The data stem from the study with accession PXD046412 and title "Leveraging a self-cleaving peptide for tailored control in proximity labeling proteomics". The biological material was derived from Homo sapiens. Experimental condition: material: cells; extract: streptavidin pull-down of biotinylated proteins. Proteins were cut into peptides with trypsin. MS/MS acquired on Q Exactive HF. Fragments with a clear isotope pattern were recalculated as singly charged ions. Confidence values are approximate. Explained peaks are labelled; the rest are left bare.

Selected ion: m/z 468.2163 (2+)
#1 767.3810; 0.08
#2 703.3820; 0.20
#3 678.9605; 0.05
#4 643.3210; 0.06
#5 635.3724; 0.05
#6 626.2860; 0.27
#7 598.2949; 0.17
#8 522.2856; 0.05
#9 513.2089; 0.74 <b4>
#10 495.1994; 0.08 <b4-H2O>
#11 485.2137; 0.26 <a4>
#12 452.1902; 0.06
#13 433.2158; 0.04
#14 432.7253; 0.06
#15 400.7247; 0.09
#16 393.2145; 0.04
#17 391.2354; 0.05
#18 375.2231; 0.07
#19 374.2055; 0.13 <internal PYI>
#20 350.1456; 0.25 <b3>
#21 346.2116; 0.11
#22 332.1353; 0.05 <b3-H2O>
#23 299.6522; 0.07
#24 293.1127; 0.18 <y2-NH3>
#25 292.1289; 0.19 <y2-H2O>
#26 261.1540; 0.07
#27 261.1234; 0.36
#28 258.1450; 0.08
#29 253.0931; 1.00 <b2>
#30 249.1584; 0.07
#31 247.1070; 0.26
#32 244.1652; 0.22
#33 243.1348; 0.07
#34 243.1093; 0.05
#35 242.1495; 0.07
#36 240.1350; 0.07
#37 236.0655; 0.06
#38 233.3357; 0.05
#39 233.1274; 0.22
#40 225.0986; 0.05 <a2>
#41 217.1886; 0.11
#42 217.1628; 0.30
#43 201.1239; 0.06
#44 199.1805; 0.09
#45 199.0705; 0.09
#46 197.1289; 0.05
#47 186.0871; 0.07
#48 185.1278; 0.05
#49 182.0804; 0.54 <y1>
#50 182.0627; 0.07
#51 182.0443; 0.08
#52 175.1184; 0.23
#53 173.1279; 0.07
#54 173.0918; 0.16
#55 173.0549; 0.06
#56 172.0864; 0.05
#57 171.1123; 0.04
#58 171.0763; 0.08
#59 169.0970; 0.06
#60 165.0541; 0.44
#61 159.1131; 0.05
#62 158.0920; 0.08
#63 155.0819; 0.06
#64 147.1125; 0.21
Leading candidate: DHPYIQY (prob. 0.98)
PTMs: none | Elemental formula: C44H58N10O13 | Calculated mass: 934.4185 Da | Share of listed intensity explained: 38% | Bond coverage: 4 of 6 | Species: Homo sapiens | Termini: one end was not made by the enzyme